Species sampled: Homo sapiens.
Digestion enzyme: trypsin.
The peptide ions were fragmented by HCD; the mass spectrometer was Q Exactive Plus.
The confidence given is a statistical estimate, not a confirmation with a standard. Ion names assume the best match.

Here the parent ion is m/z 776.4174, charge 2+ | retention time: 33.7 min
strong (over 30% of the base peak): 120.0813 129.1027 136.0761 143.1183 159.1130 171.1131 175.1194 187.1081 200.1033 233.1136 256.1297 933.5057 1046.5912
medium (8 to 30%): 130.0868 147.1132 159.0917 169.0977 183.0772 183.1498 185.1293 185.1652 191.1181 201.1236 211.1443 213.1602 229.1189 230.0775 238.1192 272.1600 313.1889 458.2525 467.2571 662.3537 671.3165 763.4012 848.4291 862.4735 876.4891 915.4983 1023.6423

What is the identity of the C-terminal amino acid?
D (aspartate).

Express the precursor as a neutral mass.
1550.820 Da, from (m/z − 1.00728) × 2.

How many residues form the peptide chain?
15 residues in total.

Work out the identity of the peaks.
Imm-F: 120.0813
a2: 143.1183
int VS-CO: 159.1130
int VS-H2O: 169.0977
b2: 171.1131
int AI: 185.1293
int IV-CO: 185.1652
int VS: 187.1081
int VT: 201.1236
int IV: 213.1602
y2: 233.1136
b3: 272.1600
b9-H2O++: 458.2525
b9++: 467.2571
b6: 662.3537
b8: 862.4735
b9-H2O: 915.4983
b9: 933.5057
b10: 1046.5912

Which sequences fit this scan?
AVTDKFLSAIVSSVD (near certain, 99%)

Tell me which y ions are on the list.
y2.

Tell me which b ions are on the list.
b2, b3, b6, b8, b9 and b10.

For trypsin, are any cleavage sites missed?
Missed cleavage count: 1; located after K5.